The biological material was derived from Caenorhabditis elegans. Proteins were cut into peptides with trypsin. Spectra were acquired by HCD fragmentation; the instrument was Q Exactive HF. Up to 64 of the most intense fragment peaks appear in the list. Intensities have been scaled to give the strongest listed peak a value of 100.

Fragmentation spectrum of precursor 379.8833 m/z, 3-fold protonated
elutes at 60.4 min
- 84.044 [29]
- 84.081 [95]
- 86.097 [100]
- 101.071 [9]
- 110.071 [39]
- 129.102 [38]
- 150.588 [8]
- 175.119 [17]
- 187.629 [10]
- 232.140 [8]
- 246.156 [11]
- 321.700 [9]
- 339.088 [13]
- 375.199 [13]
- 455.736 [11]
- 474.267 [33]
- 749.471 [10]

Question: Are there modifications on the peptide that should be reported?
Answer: None.

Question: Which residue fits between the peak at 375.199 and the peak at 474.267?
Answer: The residue matching the gap of 99.068 is valine (V), residue mass 99.068.

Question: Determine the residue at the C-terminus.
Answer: R (arginine).

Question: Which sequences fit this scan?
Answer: KVADHLVEAR (99%)

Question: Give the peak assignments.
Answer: imm. E-H2O at 84.044 | imm. K-NH3 at 84.081 | imm. L/I at 86.097 | imm. H at 110.071 | y1 at 175.119 | y2 at 246.156 | y3 at 375.199 | y8^2 at 455.736 | y4 at 474.267

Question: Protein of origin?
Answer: Conserved oligomeric Golgi complex subunit 8 (cogc-8, O44502), residues 158 to 167.

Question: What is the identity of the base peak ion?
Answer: The peak at m/z 86.097 is imm. L/I: the immonium ion of leucine or isoleucine.

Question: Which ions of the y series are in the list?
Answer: y1, y2, y3, y4 and y8.